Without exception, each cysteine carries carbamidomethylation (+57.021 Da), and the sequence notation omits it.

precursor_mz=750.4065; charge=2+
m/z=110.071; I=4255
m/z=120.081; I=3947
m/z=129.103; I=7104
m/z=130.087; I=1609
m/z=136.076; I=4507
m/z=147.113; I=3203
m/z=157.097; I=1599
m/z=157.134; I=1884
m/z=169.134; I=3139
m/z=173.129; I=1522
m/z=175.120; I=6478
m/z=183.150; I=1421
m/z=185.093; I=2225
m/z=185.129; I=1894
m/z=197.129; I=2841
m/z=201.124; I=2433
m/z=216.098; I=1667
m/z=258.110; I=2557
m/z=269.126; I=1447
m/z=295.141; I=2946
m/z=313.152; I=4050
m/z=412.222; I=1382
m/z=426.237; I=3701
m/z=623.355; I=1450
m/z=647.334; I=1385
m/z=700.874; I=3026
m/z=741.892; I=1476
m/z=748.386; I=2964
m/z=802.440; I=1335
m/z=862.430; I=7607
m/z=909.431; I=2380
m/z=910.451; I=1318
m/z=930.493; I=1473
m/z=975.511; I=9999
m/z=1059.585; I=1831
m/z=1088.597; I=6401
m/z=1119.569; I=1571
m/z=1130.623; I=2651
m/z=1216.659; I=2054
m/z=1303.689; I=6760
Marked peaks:
175.120: y(1) +R
647.334: y(5)
748.386: y(6) +T
862.430: y(7) +N
975.511: y(8) +L
1088.597: y(9) +L
1216.659: y(10) +Q
1303.689: y(11) +S
700.874: y(12)^2 +P
197.129: b(2) +VP
412.222: b(4) +SQ
169.134: a(2)
741.892: p-NH3^2
157.097: internal PS-CO
185.093: internal PS
216.098: internal SQ
295.141: internal PSQ-H2O
313.152: internal PSQ
426.237: internal PSQL
Candidates:
1. VPSQLLNTELTER	99%
Modifications: none | Molecular formula: C64H110N18O23 | Bonds covered: 9 of 12 | Protein: Peroxidasin homolog (PXDN, Q92626) | Position in protein: 1130-1142 | Neutral mass: 1498.798 Da | Residues whose order the peaks leave open: E9-E12

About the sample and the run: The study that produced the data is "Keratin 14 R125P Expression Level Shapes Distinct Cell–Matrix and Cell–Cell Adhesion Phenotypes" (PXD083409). This sample is of Homo sapiens origin. The peptides result from digestion with trypsin. The data come from Q Exactive HF.